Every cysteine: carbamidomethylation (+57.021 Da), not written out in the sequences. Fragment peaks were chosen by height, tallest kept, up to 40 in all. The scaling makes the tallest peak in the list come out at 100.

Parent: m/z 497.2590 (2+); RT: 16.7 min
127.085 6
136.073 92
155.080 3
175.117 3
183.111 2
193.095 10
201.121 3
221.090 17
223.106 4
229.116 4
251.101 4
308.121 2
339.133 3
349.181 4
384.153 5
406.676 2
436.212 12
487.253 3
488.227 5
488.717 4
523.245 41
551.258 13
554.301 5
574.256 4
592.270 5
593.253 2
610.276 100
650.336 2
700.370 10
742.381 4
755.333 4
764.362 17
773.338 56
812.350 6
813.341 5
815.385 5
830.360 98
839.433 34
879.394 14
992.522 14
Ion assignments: 175.117 (y1 +R), 554.301 (y5), 742.381 (y7 +ST), 839.433 (y8 +P), 155.080 (b2 +GP), 127.085 (a2)
Call: GPPSTPNAPR [high]
Modified residues: none
Precursor error: -0.5 ppm
Bond coverage: 4 of 9
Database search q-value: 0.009
Observed mass: 992.503 Da

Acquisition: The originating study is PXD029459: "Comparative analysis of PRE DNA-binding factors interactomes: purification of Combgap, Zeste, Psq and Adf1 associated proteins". This one is from Drosophila melanogaster. Experimental condition: strain: S2 cells; material: nuclear extract; extract: immunoprecipitation eluate. The protein sample was treated with trypsin for digestion. Acquisition was done on Orbitrap Fusion Lumos.